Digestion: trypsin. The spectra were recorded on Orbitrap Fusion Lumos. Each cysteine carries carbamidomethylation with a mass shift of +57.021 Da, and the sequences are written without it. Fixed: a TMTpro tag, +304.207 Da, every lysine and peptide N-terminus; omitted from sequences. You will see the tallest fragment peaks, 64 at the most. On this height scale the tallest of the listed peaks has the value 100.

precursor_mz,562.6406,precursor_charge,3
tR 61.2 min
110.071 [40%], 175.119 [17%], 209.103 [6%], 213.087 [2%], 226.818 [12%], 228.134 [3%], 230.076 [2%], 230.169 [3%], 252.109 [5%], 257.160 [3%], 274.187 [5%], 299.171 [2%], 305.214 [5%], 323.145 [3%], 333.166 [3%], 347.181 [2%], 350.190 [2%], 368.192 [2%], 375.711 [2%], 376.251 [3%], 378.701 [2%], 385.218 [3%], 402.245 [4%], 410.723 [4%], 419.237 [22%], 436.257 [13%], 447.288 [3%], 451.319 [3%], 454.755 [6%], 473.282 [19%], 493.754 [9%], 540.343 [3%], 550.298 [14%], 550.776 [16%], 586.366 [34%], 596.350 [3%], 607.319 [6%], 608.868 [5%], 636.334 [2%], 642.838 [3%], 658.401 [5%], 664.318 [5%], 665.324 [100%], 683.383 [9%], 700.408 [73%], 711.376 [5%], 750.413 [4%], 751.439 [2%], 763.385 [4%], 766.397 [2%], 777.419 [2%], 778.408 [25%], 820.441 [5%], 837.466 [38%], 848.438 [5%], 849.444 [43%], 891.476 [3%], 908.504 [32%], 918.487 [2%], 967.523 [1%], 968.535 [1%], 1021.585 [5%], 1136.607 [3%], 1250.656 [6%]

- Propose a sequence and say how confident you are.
  MNDIAHNLAQVR
ID confidence: confident, 99%

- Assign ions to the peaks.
  175.119 -> y1; 274.187 -> y2; 402.245 -> y3; 473.282 -> y4; 586.366 -> y5; 700.408 -> y6; 837.466 -> y7; 419.237 -> y7 2+; 908.504 -> y8; 454.755 -> y8 2+; 1021.585 -> y9; 1136.607 -> y10; 1250.656 -> y11; 436.257 -> b1; 550.298 -> b2; 665.324 -> b3; 778.408 -> b4; 849.444 -> b5; 493.754 -> b6 2+; 550.776 -> b7 2+; 607.319 -> b8 2+; 642.838 -> b9 2+; 257.160 -> y2-NH3; 385.218 -> y3-NH3; 683.383 -> y6-NH3; 820.441 -> y7-NH3; 410.723 -> y7-NH3 2+; 891.476 -> y8-NH3; 750.413 -> a4; 209.103 -> internal-AH; 228.134 -> internal-NL; 230.076 -> internal-ND; 252.109 -> internal-HN; 299.171 -> internal-NLA; 323.145 -> internal-AHN; 110.071 -> Imm-H; 305.214 -> intact tag

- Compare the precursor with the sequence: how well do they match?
  Theory gives m/z 562.6407; the error is then -0.2 ppm.